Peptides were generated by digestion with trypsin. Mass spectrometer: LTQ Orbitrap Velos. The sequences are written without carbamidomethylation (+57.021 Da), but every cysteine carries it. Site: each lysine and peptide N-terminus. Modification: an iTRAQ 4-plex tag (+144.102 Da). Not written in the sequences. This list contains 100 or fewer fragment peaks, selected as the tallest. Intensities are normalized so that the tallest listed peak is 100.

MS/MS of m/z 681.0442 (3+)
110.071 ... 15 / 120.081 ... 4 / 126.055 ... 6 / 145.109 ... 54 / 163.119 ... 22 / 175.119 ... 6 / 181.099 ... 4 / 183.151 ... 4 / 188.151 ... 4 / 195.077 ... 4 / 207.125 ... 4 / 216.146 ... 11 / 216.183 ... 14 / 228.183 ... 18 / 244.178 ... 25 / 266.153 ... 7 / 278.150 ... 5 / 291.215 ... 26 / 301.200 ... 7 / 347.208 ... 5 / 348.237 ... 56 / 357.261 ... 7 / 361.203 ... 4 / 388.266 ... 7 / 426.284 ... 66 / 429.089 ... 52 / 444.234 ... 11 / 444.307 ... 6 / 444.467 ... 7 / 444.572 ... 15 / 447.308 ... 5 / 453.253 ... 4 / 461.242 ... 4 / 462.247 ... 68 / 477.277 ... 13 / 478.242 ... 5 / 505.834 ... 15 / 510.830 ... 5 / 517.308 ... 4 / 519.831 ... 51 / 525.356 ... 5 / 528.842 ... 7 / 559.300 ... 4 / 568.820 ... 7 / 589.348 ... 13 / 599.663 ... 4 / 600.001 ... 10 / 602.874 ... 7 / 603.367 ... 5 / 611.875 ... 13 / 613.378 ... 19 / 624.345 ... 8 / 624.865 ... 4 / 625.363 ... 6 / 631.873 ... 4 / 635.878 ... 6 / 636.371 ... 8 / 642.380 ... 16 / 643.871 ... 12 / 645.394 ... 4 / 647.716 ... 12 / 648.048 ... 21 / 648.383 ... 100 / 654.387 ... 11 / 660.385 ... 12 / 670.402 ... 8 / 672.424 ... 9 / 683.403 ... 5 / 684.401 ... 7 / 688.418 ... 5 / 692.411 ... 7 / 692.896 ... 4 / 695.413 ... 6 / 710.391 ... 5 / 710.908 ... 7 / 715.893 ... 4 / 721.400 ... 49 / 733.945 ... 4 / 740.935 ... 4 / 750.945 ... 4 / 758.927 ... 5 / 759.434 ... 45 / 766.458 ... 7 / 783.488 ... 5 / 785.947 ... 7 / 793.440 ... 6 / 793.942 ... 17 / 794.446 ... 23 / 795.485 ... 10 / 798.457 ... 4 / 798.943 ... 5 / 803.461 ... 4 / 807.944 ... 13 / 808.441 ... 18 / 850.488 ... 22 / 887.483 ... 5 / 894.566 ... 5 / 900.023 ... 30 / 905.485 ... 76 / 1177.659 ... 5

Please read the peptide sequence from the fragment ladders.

The neutral mass of the precursor (m/z 681.0442, 3+) is 2040.111 Da.

y ions read from the C-terminal end; the starting point is water plus a proton (19.018):
y1 291.215: +272.197 = K(+144.10)
y2 348.237: +57.022 = G
y3 477.277: +129.040 = E
y4 624.345: +147.068 = F
y5 721.400: +97.055 = P
y6 808.441: +87.041 = S
y7 905.485: +97.044 = P
Interval from the last y ion to the full peptide (MH+): 1135.63 = a gap, left open

b ladder, starting at 1.007 for a proton, read from the N-terminus:
b1 244.178: +243.171 = V with the terminal +144.10
b2 357.261: +113.083 = L/I

b 357.261 plus y 905.485 differs from the neutral mass plus two protons by 779.38 = a gap, left open

The steps fix VL[779.38]PSPFEGK, where a mass stands for residues that they leave open. L stands for leucine or isoleucine, which have the same mass.

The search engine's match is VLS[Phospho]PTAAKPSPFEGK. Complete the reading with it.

779.38 Da is S[Phospho]PTAAK[iTRAQ4plex], whose residues add up to 779.370.
Calculated mass 2040.102 Da; observed 2040.111 Da.

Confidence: 98%
Peak assignments: immonium F at 120.08, whole tag at 145.11, a_1 at 216.18, b_1 at 244.18, y_1 at 291.22, y_2 at 348.24, b_2 at 357.26, y_5++ at 361.20, b_3-H3PO4 at 426.28, y_7-H2O++ at 444.23, y_7++ at 453.25, y_3 at 477.28, b_8-H3PO4++ at 519.83, b_8++ at 568.82, y_8++ at 589.35, b_10-H3PO4++ at 611.88, internal PTAAK at 613.38, y_4 at 624.35, y_9++ at 624.87, precursor-H3PO4+++ at 648.38, y_10++ at 660.39, b_6-H3PO4 at 695.41, y_11++ at 710.91, y_5 at 721.40, b_12-H3PO4++ at 733.95, y_12++ at 759.43, b_7-H3PO4 at 766.46, y_13-H3PO4++ at 793.94, y_13-H3PO4++ isotope at 794.45, b_13-H3PO4++ at 798.46, y_6 at 808.44, y_14-H3PO4++ at 850.49, y_7-H2O at 887.48, y_7 at 905.49